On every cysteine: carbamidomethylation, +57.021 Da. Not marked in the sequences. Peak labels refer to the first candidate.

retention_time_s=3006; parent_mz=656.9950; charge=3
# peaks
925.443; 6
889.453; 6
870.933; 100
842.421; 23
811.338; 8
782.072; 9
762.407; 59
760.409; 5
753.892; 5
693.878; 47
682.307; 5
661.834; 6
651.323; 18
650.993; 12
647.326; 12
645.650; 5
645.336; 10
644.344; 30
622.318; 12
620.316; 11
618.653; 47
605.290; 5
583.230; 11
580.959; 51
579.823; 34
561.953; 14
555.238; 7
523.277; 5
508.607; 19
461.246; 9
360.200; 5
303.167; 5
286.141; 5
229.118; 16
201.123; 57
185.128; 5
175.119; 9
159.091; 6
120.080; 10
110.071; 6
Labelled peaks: 175.119 = y1; 360.200 = y3; 461.246 = y4; 647.326 = y5; 760.409 = y6; 889.453 = y7; 523.277 = y8++; 579.823 = y9++; 644.344 = y10++; 693.878 = y11++; 762.407 = y12++; 842.421 = y13++; 561.953 = y13+++; 870.933 = y14++; 580.959 = y14+++; 618.653 = y15+++; 229.118 = b2; 286.141 = b3; 583.230 = b5; 811.338 = b7; 605.290 = b10++; 661.834 = b11++; 753.892 = y12-NH3++; 201.123 = a2; 555.238 = a5; 650.993 = parent-H2O+++; 651.323 = parent-NH3+++; 110.071 = Imm-H; 159.091 = Imm-W
Candidates, best first:
- DLGCHVELRELWTGQR: 99%
Chemical formula: C84H133N27O26S
Calculated mass: 1967.9636 Da
Error: -0.2 ppm
Intensity explained: 87%
Bonds covered: 14 of 15
Protein: Armadillo repeat-containing protein 6 (ARMC6, Q6NXE6)
Position in protein: 481-496
Measured neutral mass: 1967.963 Da

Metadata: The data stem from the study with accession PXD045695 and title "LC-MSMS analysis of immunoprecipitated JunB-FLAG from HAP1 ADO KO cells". The sample comes from Homo sapiens. The study asks whether N-terminal cysteine proteins are acetylated by NatA or oxidised by the oxygen-sensing enzyme ADO. Here, FLAG-tagged JunB was immunoprecipitated from ADO knockout HAP1 cells treated with control siRNA or siRNA against NAA10 or NAA20, with two biological replicates each. The JunB N-terminal acetylation status was then determined by LC-MS/MS. Sample details: strain: HAP1; material: cells; genotype: ADO knockout, transfected with JUNB-FLAG plasmid; health: chronic myelogenous leukemia derived cell line; treatment: non-targeting control siRNA; dose: 25 nM siRNA; medium: IMDM; extract: JUNB-FLAG immunoprecipitation (Flag-Trap), Arg-C digest. MS/MS on Orbitrap Eclipse, fragmentation by HCD.